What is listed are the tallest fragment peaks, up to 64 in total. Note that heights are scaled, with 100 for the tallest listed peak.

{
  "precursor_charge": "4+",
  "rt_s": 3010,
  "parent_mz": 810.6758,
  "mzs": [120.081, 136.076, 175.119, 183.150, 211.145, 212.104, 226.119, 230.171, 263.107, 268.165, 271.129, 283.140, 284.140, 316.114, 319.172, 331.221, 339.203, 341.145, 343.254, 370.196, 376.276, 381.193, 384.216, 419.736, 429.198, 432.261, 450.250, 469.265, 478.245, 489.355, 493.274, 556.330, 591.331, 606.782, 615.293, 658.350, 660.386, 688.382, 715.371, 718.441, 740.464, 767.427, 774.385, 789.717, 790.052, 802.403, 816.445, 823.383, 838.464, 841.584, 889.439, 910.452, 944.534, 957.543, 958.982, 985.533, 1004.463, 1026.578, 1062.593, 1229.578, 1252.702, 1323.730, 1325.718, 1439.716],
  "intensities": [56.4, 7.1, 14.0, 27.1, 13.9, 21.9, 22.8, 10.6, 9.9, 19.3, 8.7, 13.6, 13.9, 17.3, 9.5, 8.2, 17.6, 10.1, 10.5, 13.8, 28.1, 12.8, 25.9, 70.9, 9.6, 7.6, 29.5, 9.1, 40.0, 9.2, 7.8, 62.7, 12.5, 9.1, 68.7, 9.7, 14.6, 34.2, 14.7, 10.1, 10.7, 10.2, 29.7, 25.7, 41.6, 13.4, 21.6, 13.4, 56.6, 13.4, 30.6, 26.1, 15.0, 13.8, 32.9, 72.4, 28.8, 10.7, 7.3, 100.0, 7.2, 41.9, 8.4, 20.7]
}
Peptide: (tmt)-TPQPNAFPLGAPPPWPIPQDSSGPELGSR [confident]
Modified residues: a TMT 6/10/11-plex tag on the N-terminus; Elemental formula: C145[13C]4H224N37[15N]O43; Precursor mass error: +3.9 ppm; Explained intensity: 67%; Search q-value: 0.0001; Observed mass: 3238.674 Da
Annotation:
mz,ion
175.119,y1
319.172,y3
432.261,y4
658.350,y6
715.371,y7
802.403,y8
889.439,y9
1004.463,y10
1229.578,y12
615.293,y12++
1439.716,y14
910.452,y17++
958.982,y18++
331.221,b1
556.330,b3
767.427,b5
838.464,b6
985.533,b7
1252.702,b10
1323.730,b11
606.782,y12-NH3++
957.543,a7
183.150,internal PL-CO
211.145,internal PL
212.104,internal PN
226.119,internal PQ
268.165,internal PLG
283.140,internal PNA
284.140,internal PW
339.203,internal IPQ
341.145,internal PQD
381.193,internal PPW
478.245,internal PPPW
591.331,internal PPWPI
688.382,internal PPPWPI
120.081,F immonium
230.171,tag ion

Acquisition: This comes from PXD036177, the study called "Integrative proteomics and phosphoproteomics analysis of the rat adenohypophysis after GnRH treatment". The sample was obtained from Rattus norvegicus. Experimental condition: material: adenohypophysis; multiplexed conditions: negative control and GnRH (gonadorelin) treated. Proteins were digested with trypsin. Instrument: Q Exactive HF, HCD.